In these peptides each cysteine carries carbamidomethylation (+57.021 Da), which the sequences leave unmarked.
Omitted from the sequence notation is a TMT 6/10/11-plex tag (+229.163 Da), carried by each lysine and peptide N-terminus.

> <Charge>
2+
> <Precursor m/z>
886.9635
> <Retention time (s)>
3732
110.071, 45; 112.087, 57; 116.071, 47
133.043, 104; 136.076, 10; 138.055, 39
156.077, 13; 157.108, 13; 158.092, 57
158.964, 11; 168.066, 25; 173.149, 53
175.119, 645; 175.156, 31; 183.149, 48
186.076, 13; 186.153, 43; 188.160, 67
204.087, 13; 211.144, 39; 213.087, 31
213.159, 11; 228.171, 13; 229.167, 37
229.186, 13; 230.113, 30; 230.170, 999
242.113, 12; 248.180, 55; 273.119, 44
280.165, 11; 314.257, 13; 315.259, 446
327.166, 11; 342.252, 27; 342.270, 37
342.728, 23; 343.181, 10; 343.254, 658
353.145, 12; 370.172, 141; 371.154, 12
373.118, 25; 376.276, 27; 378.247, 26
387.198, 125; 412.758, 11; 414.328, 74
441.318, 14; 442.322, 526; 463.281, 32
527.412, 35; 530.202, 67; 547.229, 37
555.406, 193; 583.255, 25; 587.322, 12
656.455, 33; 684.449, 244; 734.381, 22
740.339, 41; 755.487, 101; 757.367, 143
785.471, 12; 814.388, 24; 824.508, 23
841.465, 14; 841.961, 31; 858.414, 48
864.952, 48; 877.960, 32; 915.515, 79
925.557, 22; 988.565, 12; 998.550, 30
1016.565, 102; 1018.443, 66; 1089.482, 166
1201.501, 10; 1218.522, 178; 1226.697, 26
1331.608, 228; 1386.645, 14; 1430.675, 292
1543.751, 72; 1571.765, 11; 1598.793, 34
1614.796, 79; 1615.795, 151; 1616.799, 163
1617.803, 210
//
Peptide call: IVIEACTPLCPDR
Est. probability: 99%
Elemental formula: C73[13C]4H130N19[15N]O23S2; Calculated monoisotopic mass: 1771.9164 Da; Share of listed intensity explained: 78%; Bond coverage: 10 of 12
Peak assignments: 175.119 (y1), 387.198 (y3), 547.229 (y4), 757.367 (y6), 858.414 (y7), 1018.443 (y8), 1089.482 (y9), 1218.522 (y10), 1331.608 (y11), 1430.675 (y12), 343.254 (b1), 442.322 (b2), 555.406 (b3), 684.449 (b4), 755.487 (b5), 915.515 (b6), 1016.565 (b7), 1226.697 (b9), 157.108 (y1-H2O), 158.092 (y1-NH3), 273.119 (y2-NH3), 370.172 (y3-NH3), 530.202 (y4-NH3), 740.339 (y6-NH3), 1201.501 (y10-NH3), 998.550 (b7-H2O), 315.259 (a1), 414.328 (a2), 527.412 (a3), 656.455 (a4), 988.565 (a7), 877.960 (prec-H2O++), 183.149 (PL-CO internal), 211.144 (PL internal), 213.087 (PD internal), 213.159 (VI internal), 373.118 (CPD internal), 583.255 (PLCPD internal), 112.087 (imm R-NH3), 133.043 (imm C(cam)), 230.170 (cleaved tag)

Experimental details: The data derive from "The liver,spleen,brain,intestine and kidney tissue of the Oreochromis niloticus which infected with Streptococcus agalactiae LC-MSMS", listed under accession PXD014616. The specimen is from Oreochromis niloticus niloticus. Protease used: trypsin. For these measurements the instrument was Q Exactive and fragmentation was done by HCD.